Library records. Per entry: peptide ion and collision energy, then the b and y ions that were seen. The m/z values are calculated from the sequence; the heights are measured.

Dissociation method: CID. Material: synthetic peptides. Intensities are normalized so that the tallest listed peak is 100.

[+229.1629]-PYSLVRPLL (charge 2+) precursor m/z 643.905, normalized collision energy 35
245.186	3	y_2
342.239	12	y_3
399.266	14	y_7²⁺
473.290	100	b_6²⁺
480.797	3	y_8²⁺
490.286	15	b_2
498.340	8	y_4
521.816	18	b_7²⁺
577.318	27	b_3
578.358	56	b_8²⁺
597.408	11	y_5
690.402	38	b_4
710.492	9	y_6
789.471	33	b_5
797.524	23	y_7
945.572	12	b_6
960.588	12	y_8

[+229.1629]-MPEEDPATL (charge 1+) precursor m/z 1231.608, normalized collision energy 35
361.211	3	b_1
401.239	1	y_4
587.306	4	b_3
716.349	8	b_4
831.376	100	b_5
871.404	13	y_8
928.428	1	b_6
999.465	5	b_7
1100.513	8	b_8

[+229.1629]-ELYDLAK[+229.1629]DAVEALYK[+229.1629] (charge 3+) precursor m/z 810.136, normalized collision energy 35
326.715	2	y_3²⁺
359.213	10	b_1
376.276	42	y_1
472.297	9	b_2
476.289	3	y_6²⁺
511.808	3	y_7²⁺
539.339	33	y_2
569.321	21	y_8²⁺
635.360	7	b_3
646.387	22	b_7²⁺
652.423	26	y_3
703.900	86	b_8²⁺
723.460	45	y_4
739.419	49	b_9²⁺
747.950	28	y_9²⁺
750.387	64	b_4
783.469	18	y_10²⁺
788.953	100	b_10²⁺
840.011	85	y_11²⁺
852.503	35	y_5
853.474	70	b_11²⁺
863.471	12	b_5
888.993	65	b_12²⁺
897.524	9	y_12²⁺
934.508	8	b_6
945.535	46	b_13²⁺
951.571	13	y_6
979.056	18	y_13²⁺
1022.608	36	y_7
1027.067	17	b_14²⁺
1035.598	35	y_14²⁺
1137.635	63	y_8
1406.793	1	b_8
1477.830	2	b_9
1776.978	1	b_12

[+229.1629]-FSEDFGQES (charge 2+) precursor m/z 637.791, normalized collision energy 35
235.092	17	y_2
377.239	6	b_1
420.173	17	y_4
567.241	22	y_5
593.313	17	b_3
682.268	11	y_6
708.340	44	b_4
855.409	100	b_5
912.430	33	b_6
1040.489	94	b_7

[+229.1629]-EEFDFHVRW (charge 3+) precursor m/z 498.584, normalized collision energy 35
205.097	1	y_1
299.166	31	y_4²⁺
359.213	2	b_1
361.198	7	y_2
372.701	100	y_5²⁺
430.214	19	y_6²⁺
460.267	37	y_3
488.255	10	b_2
503.748	2	y_7²⁺
517.743	10	b_6²⁺
567.277	2	b_7²⁺
568.270	2	y_8²⁺
597.326	16	y_4
635.324	4	b_3
645.327	5	b_8²⁺
744.394	4	y_5
750.351	66	b_4
859.421	1	y_6
897.419	11	b_5

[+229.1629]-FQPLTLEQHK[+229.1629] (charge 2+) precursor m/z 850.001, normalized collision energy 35
376.276	31	y_1
377.239	36	b_1
442.264	1	y_5²⁺
492.787	1	y_6²⁺
505.297	73	b_2
513.335	19	y_2
597.856	6	y_8²⁺
602.350	5	b_3
641.393	22	y_3
662.367	5	b_9²⁺
715.434	20	b_4
770.436	27	y_4
816.482	14	b_5
883.520	17	y_5
929.566	10	b_6
984.568	24	y_6
1058.608	33	b_7
1097.652	4	y_7
1186.667	19	b_8
1194.704	100	y_8
1322.763	9	y_9
1323.726	17	b_9

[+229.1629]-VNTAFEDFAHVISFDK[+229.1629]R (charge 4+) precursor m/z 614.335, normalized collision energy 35
266.692	91	y_2²⁺
324.206	1	y_3²⁺
329.239	4	b_1
332.201	2	y_6³⁺
365.224	1	y_7³⁺
397.740	1	y_4²⁺
410.910	20	y_8³⁺
434.589	5	y_9³⁺
441.256	4	y_5²⁺
443.282	6	b_2
483.612	8	y_10³⁺
497.798	19	y_6²⁺
521.954	8	y_11³⁺
532.377	17	y_2
544.329	30	b_3
547.332	49	y_7²⁺
564.968	11	y_12³⁺
615.366	1	b_4
637.670	3	y_14³⁺
647.404	2	y_3
651.380	43	y_9²⁺
671.353	2	y_15³⁺
681.338	23	b_10²⁺
709.367	2	y_16³⁺
724.914	30	y_10²⁺
730.872	25	b_11²⁺
760.740	3	b_16³⁺
762.435	21	b_5
782.428	52	y_11²⁺
787.414	14	b_12²⁺
794.472	1	y_4
830.930	5	b_13²⁺
846.949	35	y_12²⁺
881.504	3	y_5
891.477	10	b_6
920.483	29	y_13²⁺
956.002	2	y_14²⁺
961.978	100	b_15²⁺
994.588	4	y_6
1006.504	23	b_7
1093.657	1	y_7
1153.573	2	b_8
1224.610	8	b_9

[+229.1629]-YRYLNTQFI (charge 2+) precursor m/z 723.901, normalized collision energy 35
279.170	5	y_2
393.234	1	b_1
413.245	1	b_4²⁺
470.266	4	b_5²⁺
508.277	1	y_4
520.790	8	b_6²⁺
549.335	7	b_2
584.819	100	b_7²⁺
622.320	14	y_5
658.353	98	b_8²⁺
712.398	2	b_3
825.482	6	b_4
939.525	7	b_5
1040.573	5	b_6
1054.568	3	y_8
1168.631	18	b_7
1315.700	2	b_8